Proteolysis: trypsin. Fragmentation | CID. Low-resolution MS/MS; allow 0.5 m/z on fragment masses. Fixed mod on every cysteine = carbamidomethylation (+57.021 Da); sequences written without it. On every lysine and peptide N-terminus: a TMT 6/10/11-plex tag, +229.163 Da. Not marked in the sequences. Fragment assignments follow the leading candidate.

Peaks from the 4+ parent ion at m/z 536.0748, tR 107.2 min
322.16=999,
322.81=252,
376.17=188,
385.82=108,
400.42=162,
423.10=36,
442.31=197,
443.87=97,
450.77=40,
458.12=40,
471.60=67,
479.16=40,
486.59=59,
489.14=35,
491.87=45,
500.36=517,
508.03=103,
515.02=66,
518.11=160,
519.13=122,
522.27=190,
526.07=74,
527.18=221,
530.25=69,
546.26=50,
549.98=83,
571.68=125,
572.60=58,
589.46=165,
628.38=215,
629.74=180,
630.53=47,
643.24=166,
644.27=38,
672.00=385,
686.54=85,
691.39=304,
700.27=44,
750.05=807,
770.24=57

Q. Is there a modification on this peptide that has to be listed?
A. No, there is none to report.

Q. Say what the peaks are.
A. y1 (376.17) | y2 (489.14) | y3 (546.26) | y4 (643.24) | y4^2+ (322.16) | y6^2+ (400.42) | y7^2+ (443.87) | y8^2+ (500.36) | y9^2+ (549.98) | y10^2+ (629.74) | y11^2+ (686.54) | b2 (442.31) | b5 (770.24) | b8^2+ (571.68) | b9^2+ (628.38) | b10^2+ (672.00) | b11^2+ (700.27) | b12^2+ (750.05) | b11-H2O^2+ (691.39) | y4 M+1 (644.27)

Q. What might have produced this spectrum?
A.
1. VLQEALCVISGVPGLK	99%

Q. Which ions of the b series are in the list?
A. b2, b5, b8, b9, b10, b11 and b12.